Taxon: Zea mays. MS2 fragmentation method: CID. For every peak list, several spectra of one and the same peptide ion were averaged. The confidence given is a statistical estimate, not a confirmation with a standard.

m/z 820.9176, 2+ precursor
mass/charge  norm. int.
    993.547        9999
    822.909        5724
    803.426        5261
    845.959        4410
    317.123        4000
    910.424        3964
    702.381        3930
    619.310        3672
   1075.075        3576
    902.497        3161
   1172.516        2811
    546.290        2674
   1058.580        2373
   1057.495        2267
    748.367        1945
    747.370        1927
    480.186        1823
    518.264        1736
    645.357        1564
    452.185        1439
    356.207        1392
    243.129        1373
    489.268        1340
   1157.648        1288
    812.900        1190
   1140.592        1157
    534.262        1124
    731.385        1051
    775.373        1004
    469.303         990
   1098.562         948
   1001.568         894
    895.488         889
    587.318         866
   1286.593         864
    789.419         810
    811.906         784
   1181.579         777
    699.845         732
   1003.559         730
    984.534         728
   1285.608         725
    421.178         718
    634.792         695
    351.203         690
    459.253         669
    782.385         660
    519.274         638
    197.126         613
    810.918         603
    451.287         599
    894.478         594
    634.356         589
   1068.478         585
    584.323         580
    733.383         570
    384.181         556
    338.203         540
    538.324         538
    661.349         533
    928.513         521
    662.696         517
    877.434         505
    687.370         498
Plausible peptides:
1. ELLLDFYQTSQQR (0.99)
Formula: C73H113N19O24; Share of listed intensity explained: 28%
Assignments:
* 910.424 = y7
* 619.310 = y5
* 1172.516 = y9
* 1057.495 = y8
* 747.370 = y6
* 518.264 = y4
* 356.207 = b3
* 243.129 = b2
* 489.268 = int(LLDF)
* 731.385 = b6
* 469.303 = b4
* 1286.593 = y10 isotope
* 811.906 = parent-H2O++
* 699.845 = y11++
* 1285.608 = y10
* 634.792 = y10-NH3++
* 519.274 = y4 isotope
* 451.287 = b4-H2O
* 584.323 = b5
* 338.203 = b3-H2O